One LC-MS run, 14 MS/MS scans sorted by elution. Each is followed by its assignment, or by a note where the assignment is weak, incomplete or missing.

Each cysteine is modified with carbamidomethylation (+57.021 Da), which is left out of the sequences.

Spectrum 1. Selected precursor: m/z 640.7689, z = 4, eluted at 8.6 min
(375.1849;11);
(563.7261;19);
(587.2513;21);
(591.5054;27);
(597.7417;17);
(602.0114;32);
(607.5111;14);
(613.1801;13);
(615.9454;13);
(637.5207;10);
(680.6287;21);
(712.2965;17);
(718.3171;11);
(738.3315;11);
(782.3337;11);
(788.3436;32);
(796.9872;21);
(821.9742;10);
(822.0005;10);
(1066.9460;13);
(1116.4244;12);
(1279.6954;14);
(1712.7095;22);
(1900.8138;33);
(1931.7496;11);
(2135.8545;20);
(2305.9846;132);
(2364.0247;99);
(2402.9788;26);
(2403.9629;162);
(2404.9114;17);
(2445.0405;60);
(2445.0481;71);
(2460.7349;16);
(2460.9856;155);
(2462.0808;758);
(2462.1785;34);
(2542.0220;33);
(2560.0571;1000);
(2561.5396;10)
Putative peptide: VGPGNHGT(ph)EGSGGERHSDTDSDRR
Assignment confidence: 0.20
Alternative assignments: VGPGNHGTEGS(ph)GGERHSDTDSDRR, 0.20; VGPGNHGTEGSGGERHS(ph)DTDSDRR, 0.15
Localization is not certain.
What each peak is (best match): 2560.0571 parent+; 2403.9629 y22+; 2460.9856 y23+; 2305.9846 y22-H3PO4+; 1900.8138 y18-H3PO4+; 2135.8545 y19+; 1116.4244 y20-H2O++; 375.1849 y6++

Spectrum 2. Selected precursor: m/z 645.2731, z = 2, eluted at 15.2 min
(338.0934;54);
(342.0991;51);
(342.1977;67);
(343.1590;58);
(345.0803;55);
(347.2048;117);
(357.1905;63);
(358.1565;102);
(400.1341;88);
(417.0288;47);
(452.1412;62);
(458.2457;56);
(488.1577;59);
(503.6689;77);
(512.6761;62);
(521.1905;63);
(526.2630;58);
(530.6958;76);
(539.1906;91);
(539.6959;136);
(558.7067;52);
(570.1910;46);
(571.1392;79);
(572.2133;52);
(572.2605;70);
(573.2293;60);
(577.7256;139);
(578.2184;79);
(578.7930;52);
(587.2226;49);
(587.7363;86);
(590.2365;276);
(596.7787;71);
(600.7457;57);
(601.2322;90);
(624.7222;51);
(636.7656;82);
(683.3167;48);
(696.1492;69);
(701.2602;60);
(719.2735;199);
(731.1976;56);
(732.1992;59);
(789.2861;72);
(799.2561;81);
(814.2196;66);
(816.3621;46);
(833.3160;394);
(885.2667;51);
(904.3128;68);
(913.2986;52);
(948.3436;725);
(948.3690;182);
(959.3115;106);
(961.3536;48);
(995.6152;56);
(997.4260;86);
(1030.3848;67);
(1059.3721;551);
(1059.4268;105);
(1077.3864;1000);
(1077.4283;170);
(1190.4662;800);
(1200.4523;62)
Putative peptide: VIEDNEY(ph)TAR
Assignment confidence: 0.99
Alternative assignments: none close
Monoisotopic mass: 1288.5337 Da
Intensity explained: 57%
What each peak is: 1077.3864 y8+; 1190.4662 y9+; 948.3436 y7+; 1059.3721 y8-H2O+; 833.3160 y6+; 590.2365 y4+; 719.2735 y5+; 347.2048 y3+; 358.1565 internal IED; 539.1906 y8++; 636.7656 parent-NH3++; 342.1977 b3+; 701.2602 y5-H2O+; 488.1577 internal EDNE; 572.2133 y4-H2O+; 587.2226 y9-NH3++

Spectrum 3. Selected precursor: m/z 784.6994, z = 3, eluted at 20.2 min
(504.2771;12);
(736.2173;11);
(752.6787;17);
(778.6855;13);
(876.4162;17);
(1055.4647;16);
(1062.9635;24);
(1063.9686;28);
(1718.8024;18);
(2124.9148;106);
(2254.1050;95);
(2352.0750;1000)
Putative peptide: VKPET(ph)PPRQSHSGSIS(ph)PYPK
Assignment confidence: 0.15
Alternative assignments: VKPETPPRQS(ph)HSGSIS(ph)PYPK, 0.10; VKPETPPRQSHS(ph)GSIS(ph)PYPK, 0.05; VKPETPPRQSHSGS(ph)IS(ph)PYPK, 0.05
Localization is not certain.
What each peak is (best match): 2352.0750 parent+; 2124.9148 y18+; 1062.9635 y18++; 778.6855 parent-H2O+++; 504.2771 y4+

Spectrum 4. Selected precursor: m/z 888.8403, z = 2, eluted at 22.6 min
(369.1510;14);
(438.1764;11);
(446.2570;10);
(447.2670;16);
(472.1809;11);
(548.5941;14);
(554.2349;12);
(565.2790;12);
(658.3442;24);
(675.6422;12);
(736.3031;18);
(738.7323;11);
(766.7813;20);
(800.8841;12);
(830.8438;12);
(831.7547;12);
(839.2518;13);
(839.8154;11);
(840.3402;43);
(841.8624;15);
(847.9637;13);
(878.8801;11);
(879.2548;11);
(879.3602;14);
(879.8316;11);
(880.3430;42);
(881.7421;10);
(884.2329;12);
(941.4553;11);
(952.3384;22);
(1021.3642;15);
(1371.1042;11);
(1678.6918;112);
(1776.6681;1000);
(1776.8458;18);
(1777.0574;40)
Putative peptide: SSGHS(ph)SSELS(ph)PDAVEK
Assignment confidence: 0.50
Alternative assignments: SSGHSS(ph)SELS(ph)PDAVEK, 0.20; SSGHSSS(ph)ELS(ph)PDAVEK, 0.15
Localization is not certain.
What each peak is (best match): 1776.6681 parent+; 880.3430 parent-NH3++; 658.3442 y6+; 952.3384 b9+; 1021.3642 b10-H3PO4+; 369.1510 b4+; 839.2518 b8+; 438.1764 b5-H3PO4+; 879.8316 parent-H2O++; 446.2570 y4+

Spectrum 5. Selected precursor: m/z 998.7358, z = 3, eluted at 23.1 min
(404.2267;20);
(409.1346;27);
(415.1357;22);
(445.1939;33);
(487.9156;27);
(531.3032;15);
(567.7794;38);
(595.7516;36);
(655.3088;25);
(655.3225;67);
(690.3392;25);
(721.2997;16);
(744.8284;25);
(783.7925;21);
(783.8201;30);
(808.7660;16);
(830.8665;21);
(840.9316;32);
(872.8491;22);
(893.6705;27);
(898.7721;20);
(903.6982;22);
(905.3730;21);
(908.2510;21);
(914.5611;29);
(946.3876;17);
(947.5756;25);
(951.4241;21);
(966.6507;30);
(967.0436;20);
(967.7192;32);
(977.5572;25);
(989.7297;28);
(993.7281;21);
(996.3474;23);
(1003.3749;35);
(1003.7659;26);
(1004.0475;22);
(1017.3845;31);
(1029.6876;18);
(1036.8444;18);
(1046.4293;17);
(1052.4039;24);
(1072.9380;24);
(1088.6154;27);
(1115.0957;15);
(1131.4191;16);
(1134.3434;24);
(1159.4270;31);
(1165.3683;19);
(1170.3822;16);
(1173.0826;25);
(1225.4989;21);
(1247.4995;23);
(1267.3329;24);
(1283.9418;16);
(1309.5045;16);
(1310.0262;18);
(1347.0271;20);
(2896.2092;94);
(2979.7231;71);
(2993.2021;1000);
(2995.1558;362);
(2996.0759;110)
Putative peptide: SAGCGGGGGAGGGGGSSSGGGS(ph)PQSYEELQTQR
Assignment confidence: 0.20
Alternative assignments: SAGCGGGGGAGGGGGSSSGGGSPQS(ph)YEELQTQR, 0.20; SAGCGGGGGAGGGGGSSSGGGSPQSY(ph)EELQTQR, 0.15
Localization is not certain.
What each peak is (best match): 1017.3845 b15+; 415.1357 b5-H2O+; 404.2267 y3+; 1310.0262 y29++; 1046.4293 y20++

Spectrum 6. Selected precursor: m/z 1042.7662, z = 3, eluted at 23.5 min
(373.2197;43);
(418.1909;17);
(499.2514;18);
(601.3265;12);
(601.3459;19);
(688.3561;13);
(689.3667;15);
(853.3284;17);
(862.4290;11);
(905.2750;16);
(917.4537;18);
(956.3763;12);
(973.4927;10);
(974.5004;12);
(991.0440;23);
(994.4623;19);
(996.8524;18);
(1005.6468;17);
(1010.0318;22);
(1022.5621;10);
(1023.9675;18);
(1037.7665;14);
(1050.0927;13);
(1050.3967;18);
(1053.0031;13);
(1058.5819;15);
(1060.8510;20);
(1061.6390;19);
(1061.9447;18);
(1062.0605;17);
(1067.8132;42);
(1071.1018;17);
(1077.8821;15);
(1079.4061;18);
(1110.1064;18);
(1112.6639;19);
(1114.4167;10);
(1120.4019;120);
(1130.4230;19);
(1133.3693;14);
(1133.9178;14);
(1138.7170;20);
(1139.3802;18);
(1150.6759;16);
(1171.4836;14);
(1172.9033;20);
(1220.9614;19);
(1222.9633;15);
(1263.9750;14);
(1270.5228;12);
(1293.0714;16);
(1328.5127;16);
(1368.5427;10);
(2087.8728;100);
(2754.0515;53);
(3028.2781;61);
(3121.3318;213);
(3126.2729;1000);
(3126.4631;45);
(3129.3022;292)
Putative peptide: KVTSPSSSSSSSSSDSES(ph)DDEADVSEVTPR
Assignment confidence: 0.10
Alternative assignments: KVTSPSSSS(ph)SSSSSDSESDDEADVSEVTPR, 0.05; KVTSPSSS(ph)SSSSSSDSESDDEADVSEVTPR, 0.05; KVTSPSSSSSSSSSDS(ph)ESDDEADVSEVTPR, 0.05
Localization is not certain.
What each peak is (best match): 3126.2729 parent+; 2754.0515 b27+; 373.2197 y3+; 1171.4836 y23-H3PO4++; 1263.9750 y24++; 688.3561 y6+; 974.5004 y9+ isotope; 601.3265 y5+; 973.4927 y9+; 1368.5427 b27-H2O++

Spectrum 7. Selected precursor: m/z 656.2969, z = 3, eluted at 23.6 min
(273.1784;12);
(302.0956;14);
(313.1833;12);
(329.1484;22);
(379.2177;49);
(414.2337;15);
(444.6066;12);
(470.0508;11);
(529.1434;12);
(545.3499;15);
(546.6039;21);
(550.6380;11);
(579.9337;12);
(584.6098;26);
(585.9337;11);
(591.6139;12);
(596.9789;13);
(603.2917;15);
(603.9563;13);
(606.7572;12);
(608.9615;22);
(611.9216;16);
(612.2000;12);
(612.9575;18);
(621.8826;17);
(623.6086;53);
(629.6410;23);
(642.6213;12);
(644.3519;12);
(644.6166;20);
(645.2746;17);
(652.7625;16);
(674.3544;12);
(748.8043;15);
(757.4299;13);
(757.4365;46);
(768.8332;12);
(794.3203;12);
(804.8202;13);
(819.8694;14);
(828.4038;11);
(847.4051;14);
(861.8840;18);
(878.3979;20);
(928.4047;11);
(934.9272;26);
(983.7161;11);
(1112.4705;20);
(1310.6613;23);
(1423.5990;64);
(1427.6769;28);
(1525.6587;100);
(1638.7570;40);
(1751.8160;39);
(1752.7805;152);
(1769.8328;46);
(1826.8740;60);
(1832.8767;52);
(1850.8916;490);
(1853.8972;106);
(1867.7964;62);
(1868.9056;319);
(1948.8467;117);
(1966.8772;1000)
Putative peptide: VDNLTY(ph)RTS(ph)PDTLRR
Assignment confidence: 0.45
Alternative assignments: VDNLT(ph)YRTS(ph)PDTLRR, 0.15; VDNLTYRT(ph)S(ph)PDTLRR, 0.15; VDNLT(ph)Y(ph)RTSPDTLRR, 0.05
Localization is not certain.
What each peak is (best match): 1966.8772 parent+; 1752.7805 y13+; 1525.6587 y11+; 1867.7964 y14+; 379.2177 y6++; 1769.8328 y14-H3PO4+; 1427.6769 y11-H3PO4+; 329.1484 b3+; 1112.4705 b9-H3PO4+; 545.3499 y4+; 819.8694 y12++; 757.4299 y6+; 273.1784 y4++

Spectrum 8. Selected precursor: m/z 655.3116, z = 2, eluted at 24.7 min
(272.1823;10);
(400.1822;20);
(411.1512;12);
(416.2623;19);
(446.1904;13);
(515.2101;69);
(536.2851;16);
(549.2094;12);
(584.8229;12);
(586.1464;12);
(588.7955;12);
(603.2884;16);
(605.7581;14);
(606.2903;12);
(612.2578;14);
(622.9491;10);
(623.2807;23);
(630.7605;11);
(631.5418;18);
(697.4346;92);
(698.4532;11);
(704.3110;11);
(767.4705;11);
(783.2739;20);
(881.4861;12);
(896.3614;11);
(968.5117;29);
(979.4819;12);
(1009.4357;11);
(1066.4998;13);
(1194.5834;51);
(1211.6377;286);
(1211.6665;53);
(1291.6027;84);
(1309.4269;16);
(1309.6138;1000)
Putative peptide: DKSDS(ph)PAIQLR
Assignment confidence: 0.98
Alternative assignments: none close
Monoisotopic mass: 1308.6075 Da
Intensity explained: 65%
What each peak is: 1309.6138 parent+; 697.4346 y6+; 515.2101 b5-H3PO4+; 1194.5834 y10+; 968.5117 y9-H3PO4+; 416.2623 y3+; 612.2578 b6-H3PO4+; 1066.4998 y9+; 446.1904 b4+; 881.4861 y8-H3PO4+; 588.7955 y10-H2O++

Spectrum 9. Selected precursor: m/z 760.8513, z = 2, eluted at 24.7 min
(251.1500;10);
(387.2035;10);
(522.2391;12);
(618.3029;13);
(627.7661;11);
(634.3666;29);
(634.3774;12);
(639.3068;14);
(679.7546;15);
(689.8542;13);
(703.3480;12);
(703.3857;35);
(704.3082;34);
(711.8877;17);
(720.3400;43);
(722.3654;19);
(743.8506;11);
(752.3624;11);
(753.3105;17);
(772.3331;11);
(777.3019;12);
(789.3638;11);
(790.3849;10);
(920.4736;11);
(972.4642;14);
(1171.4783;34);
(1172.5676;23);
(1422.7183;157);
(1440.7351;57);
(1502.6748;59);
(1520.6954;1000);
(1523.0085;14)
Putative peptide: LHVGNIS(ph)PTCTNK
Assignment confidence: 0.90
Alternative assignments: none close
Monoisotopic mass: 1519.6854 Da
Intensity explained: 70%
What each peak is: 1520.6954 parent+; 720.3400 y6+; 703.3857 b7-H3PO4+; 1171.4783 y10+; 704.3082 y12++; 634.3666 b6+; 1172.5676 y11-H3PO4+; 522.2391 y4+; 789.3638 y7-H3PO4+; 251.1500 b2+

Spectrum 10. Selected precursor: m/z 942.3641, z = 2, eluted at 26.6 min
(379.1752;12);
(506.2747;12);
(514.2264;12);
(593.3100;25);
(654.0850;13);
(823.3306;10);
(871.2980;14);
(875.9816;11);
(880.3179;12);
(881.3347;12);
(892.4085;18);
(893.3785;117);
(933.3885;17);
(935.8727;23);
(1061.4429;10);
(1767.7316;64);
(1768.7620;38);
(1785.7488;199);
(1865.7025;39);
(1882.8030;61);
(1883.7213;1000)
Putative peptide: THSTSS(ph)SLGS(ph)GESPFSR
Assignment confidence: 0.30
Alternative assignments: THSTSSS(ph)LGS(ph)GESPFSR, 0.20; THSTSS(ph)SLGSGES(ph)PFSR, 0.15; THSTSSS(ph)LGSGES(ph)PFSR, 0.10
Localization is not certain.
What each peak is (best match): 1883.7213 parent+; 893.3785 parent-H3PO4++; 593.3100 y5+; 506.2747 y4+; 881.3347 b8+; 514.2264 b5+

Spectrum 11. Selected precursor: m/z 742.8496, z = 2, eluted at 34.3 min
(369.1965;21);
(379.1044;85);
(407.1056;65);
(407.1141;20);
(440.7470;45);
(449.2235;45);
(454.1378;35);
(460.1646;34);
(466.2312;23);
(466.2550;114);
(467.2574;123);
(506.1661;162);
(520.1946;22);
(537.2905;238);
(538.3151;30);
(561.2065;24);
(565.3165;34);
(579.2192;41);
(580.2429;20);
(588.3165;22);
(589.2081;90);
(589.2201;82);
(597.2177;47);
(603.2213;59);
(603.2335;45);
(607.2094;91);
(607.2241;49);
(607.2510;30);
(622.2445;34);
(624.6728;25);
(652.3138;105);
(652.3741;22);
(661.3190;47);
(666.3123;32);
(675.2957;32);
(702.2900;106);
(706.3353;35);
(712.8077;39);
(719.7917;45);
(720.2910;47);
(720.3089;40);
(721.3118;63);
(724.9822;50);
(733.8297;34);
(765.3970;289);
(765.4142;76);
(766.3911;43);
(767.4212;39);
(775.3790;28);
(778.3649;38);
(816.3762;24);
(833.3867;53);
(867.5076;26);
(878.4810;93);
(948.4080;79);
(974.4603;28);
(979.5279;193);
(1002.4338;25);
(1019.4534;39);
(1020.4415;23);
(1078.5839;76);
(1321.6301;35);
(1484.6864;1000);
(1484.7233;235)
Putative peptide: YY(ph)VTIIDAPGHR
Assignment confidence: 0.95
Alternative assignments: none close
Monoisotopic mass: 1483.6861 Da
Intensity explained: 63%
What each peak is: 1484.6864 parent+; 765.3970 y7+; 537.2905 y5+; 979.5279 y9+; 506.1661 b3+; 466.2550 y4+; 702.2900 b5-H2O+; 652.3138 y6+; 878.4810 y8+; 607.2094 b4+; 589.2081 b4-H2O+; 379.1044 a2+; 948.4080 b7+; 1078.5839 y10+; 407.1056 b2+; 833.3867 b6+; 661.3190 y11++; 449.2235 y4-NH3+; 579.2192 a4+; 720.3089 b5+; 1019.4534 b8+; 1321.6301 y11+; 369.1965 y3+

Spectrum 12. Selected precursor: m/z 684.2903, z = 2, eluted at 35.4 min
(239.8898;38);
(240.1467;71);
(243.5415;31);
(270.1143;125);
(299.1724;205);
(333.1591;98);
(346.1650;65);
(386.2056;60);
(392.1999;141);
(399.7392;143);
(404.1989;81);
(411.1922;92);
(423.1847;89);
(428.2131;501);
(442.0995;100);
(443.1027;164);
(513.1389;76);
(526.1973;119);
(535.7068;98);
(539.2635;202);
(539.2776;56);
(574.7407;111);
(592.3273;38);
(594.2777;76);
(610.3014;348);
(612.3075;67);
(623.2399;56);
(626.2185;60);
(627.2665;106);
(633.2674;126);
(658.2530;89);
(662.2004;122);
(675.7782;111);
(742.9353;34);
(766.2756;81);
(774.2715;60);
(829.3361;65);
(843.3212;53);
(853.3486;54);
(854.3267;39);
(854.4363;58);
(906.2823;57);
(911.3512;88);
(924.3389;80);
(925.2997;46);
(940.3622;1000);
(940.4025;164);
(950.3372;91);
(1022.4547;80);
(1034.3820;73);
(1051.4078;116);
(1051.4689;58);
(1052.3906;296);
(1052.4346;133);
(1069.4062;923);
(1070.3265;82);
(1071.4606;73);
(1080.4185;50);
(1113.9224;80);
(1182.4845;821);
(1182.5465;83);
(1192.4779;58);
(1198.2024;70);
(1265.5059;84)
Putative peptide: NALESY(ph)AFNMK
Assignment confidence: 0.99
Alternative assignments: none close
Monoisotopic mass: 1366.5629 Da
Intensity explained: 50%
What each peak is: 940.3622 y7+; 1069.4062 y8+; 1182.4845 y9+; 428.2131 b4+; 610.3014 y5+; 299.1724 b3+; 539.2635 y4+; 392.1999 y3+; 526.1973 y8-H2O++; 675.7782 parent-NH3++; 627.2665 y10++

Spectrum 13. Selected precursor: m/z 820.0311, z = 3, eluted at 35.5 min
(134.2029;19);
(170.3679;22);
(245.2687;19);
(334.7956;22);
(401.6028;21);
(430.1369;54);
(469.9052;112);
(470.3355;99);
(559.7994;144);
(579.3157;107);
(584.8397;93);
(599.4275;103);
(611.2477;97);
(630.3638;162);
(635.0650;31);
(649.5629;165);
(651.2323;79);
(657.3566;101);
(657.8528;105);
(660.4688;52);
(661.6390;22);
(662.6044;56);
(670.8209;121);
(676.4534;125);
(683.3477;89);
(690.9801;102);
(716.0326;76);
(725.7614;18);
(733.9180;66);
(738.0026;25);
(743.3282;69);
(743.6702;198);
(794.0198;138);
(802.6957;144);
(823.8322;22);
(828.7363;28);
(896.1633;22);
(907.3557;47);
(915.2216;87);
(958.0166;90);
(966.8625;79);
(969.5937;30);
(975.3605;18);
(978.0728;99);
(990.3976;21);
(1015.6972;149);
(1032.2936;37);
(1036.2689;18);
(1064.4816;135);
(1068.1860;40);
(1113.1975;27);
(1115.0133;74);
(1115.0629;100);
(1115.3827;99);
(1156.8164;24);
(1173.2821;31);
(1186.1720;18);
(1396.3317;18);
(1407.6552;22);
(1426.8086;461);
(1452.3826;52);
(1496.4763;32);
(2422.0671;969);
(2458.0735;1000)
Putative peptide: ETTY(ph)Y(ph)DVLGVKPNATQEELK
Assignment confidence: 0.40
Alternative assignments: ETT(ph)Y(ph)YDVLGVKPNATQEELK, 0.05
Localization is not certain.
What each peak is (best match): 2458.0735 parent+; 1426.8086 y13+; 579.3157 y10++; 657.8528 y12++ isotope; 657.3566 y12++; 915.2216 b6-H2O+; 1032.2936 b7+

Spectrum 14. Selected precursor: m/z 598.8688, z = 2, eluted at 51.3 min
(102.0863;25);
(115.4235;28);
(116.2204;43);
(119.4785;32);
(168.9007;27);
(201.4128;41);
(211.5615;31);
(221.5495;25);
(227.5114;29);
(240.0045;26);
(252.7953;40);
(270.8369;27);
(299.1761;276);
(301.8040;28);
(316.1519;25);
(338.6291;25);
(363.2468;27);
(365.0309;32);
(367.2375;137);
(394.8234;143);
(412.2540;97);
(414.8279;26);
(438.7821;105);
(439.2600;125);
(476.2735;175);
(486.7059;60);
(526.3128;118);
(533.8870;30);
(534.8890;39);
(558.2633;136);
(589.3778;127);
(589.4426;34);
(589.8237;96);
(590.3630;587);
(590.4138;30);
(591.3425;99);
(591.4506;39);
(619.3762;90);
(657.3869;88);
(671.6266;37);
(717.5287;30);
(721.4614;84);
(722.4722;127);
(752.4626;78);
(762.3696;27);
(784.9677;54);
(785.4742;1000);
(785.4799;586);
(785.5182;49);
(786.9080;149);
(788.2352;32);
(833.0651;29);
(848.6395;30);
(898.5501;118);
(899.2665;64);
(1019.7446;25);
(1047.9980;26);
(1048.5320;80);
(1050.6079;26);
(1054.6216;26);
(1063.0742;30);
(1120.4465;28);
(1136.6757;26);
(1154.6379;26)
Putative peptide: none found

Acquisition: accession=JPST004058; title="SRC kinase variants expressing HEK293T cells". Sample source (organism): Homo sapiens. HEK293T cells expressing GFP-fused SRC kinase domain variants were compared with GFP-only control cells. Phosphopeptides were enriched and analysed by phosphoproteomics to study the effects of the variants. Conditions of this sample: strain: HEK293T; material: cell lysate; extract: TiO2 phosphopeptide enrichment. Protease for the digest: trypsin.